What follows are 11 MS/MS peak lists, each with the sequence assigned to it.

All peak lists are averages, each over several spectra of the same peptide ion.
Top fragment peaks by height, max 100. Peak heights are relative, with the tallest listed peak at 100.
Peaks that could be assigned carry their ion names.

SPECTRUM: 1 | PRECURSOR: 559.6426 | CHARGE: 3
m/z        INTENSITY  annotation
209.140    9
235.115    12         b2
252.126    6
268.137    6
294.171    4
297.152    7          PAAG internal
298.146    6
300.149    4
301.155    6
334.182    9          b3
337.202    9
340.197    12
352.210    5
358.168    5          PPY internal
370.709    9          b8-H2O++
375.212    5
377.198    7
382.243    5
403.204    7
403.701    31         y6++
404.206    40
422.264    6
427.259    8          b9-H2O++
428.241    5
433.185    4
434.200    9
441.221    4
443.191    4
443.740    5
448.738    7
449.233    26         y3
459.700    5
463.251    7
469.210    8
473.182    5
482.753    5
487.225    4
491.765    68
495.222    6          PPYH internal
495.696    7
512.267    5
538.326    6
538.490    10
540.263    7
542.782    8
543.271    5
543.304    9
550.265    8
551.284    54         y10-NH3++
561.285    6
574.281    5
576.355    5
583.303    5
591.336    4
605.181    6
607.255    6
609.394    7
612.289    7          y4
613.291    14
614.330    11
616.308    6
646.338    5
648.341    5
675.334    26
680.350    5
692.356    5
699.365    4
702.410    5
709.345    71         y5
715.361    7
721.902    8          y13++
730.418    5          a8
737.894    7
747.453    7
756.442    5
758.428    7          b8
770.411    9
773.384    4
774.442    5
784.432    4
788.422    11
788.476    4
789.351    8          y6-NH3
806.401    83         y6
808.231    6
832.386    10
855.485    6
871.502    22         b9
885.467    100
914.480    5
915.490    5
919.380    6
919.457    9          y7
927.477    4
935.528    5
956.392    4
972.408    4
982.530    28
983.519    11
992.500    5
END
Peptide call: PHVKPAAGLPPYHHR (prob. 0.99)

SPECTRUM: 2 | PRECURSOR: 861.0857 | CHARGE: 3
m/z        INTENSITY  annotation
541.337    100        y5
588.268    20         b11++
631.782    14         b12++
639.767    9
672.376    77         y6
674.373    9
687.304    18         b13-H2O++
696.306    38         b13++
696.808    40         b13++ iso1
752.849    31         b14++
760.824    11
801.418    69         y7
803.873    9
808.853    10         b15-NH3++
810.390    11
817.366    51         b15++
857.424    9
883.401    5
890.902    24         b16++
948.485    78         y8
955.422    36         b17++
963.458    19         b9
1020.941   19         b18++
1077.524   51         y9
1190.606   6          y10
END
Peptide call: LLNPHAAMDPDSELEFEMPGVLR (prob. 0.90)

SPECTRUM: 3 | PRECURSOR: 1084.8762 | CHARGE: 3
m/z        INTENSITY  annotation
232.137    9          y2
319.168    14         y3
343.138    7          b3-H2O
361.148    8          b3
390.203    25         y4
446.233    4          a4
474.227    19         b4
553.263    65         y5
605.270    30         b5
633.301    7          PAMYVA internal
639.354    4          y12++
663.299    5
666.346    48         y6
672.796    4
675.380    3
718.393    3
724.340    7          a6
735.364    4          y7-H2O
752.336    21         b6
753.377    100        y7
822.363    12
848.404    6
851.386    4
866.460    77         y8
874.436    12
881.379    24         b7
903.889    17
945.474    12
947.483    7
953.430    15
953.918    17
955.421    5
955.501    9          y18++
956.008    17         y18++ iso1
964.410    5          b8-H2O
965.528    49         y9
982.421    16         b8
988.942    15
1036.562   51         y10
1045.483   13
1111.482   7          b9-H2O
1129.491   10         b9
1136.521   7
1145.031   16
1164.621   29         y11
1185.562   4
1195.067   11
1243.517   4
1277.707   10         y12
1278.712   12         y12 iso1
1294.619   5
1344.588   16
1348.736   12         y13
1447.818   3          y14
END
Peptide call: MTQIMFETFN(+0.98)VPAMYVAIQAVLSLYASGR (prob. 0.99)

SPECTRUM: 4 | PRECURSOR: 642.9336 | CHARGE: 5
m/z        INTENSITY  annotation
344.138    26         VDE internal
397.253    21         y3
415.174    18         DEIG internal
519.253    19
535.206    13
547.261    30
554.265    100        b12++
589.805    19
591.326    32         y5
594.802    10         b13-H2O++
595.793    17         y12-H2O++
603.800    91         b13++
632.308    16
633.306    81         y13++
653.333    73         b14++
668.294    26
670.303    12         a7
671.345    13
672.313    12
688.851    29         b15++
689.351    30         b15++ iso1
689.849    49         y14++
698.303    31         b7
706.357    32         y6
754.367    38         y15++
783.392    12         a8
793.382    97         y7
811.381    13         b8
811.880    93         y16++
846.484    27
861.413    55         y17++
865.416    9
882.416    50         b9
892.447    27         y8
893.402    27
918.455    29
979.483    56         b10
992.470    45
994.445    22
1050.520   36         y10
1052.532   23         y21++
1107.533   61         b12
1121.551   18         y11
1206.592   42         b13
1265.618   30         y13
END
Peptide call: LTSGSDHIAPGAVVALVDEIGSAASVSDGHHLK (prob. 0.99)

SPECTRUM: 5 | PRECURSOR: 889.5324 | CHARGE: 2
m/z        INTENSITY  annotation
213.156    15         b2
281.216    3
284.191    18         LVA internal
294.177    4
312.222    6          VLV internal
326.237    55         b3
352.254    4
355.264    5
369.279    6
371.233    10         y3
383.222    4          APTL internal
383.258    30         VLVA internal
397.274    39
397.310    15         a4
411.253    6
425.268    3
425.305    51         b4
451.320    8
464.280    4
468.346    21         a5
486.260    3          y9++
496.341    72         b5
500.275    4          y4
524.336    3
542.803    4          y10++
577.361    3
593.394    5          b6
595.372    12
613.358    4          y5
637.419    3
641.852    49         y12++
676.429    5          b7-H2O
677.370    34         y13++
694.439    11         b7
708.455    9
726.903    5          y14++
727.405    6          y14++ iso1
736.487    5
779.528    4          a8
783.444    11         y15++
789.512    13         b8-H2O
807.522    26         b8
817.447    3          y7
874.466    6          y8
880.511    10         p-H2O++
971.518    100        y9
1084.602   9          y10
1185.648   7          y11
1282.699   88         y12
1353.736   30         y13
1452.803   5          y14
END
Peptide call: LVLVAPTLPGGFLEPVR (prob. 0.99)

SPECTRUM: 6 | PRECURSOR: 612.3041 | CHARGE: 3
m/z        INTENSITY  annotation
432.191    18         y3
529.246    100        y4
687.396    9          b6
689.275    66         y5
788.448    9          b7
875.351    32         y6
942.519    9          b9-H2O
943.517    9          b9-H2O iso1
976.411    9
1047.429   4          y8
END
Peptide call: LVVIDFTATWC(+57.02)PPC(+57.02)R (prob. 0.99)

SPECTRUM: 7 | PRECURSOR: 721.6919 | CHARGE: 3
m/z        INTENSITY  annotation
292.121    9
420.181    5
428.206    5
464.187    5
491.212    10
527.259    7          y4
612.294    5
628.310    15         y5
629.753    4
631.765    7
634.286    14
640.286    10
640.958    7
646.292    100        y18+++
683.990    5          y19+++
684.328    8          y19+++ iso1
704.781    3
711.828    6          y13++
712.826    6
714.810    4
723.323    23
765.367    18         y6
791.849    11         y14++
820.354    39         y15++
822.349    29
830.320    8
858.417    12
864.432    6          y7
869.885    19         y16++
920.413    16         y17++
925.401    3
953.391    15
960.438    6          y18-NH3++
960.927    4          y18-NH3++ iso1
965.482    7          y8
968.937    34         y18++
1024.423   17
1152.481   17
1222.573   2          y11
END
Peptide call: LLPTVGC(+57.02)EADAATVHTSHQR (prob. 0.99)

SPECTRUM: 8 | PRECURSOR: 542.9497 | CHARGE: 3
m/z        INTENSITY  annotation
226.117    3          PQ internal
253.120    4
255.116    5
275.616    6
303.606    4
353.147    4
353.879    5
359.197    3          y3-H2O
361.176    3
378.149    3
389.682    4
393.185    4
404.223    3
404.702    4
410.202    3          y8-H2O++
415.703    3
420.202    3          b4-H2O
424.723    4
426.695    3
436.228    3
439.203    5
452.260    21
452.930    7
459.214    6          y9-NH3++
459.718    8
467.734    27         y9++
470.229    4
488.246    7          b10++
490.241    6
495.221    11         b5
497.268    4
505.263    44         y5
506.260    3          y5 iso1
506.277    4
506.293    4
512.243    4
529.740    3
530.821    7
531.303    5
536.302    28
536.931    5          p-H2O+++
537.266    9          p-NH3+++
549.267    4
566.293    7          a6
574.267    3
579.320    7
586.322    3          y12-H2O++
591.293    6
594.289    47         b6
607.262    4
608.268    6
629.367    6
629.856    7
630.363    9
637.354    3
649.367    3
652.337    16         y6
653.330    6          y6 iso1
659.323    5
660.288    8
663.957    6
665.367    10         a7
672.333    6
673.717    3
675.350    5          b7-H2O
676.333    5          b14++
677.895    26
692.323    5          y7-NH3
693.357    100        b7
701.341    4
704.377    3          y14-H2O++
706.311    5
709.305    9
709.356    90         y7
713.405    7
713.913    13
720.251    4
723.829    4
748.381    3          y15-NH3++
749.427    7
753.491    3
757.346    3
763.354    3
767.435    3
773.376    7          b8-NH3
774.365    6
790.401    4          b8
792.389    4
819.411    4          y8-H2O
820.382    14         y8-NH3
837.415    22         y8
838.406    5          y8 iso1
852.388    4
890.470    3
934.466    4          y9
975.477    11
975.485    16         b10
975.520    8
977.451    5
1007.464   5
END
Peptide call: NSVHGVVPQGFGATTR (prob. 0.99)

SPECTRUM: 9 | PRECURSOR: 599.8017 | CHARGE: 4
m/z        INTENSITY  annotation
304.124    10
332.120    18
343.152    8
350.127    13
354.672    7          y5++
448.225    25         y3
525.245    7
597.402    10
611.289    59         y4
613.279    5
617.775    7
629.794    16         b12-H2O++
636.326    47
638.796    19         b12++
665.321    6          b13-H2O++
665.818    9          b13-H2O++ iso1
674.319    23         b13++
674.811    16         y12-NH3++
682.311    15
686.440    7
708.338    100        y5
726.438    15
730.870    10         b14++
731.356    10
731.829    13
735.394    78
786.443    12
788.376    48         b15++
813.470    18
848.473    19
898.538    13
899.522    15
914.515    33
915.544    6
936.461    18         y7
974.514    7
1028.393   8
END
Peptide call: LHALIDAC(+57.02)HSGTALDLPYLC(+57.02)R (prob. 0.90)

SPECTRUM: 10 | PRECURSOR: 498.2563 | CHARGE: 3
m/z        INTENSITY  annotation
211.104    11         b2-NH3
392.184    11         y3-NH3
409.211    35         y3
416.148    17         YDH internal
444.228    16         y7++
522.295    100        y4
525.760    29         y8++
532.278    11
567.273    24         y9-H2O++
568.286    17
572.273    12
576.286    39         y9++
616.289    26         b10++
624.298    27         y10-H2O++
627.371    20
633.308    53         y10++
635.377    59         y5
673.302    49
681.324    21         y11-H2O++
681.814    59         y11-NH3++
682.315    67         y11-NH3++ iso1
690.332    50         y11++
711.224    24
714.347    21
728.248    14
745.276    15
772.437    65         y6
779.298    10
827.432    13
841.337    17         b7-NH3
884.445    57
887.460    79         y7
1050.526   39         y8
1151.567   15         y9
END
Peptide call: LNNTYDHLLFSR (prob. 0.99)

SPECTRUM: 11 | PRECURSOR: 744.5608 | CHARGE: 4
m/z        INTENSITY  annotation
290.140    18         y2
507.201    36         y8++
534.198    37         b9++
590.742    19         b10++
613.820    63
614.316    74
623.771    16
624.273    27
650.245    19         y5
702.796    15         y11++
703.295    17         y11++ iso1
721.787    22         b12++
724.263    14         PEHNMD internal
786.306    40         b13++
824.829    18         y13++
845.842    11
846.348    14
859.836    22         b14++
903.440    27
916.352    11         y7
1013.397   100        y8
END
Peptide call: MEMQHHSADLFDEFMIPEHNMDDR (prob. 0.90)

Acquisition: The sample material stems from Zea mays. Fragmentation was done with CID.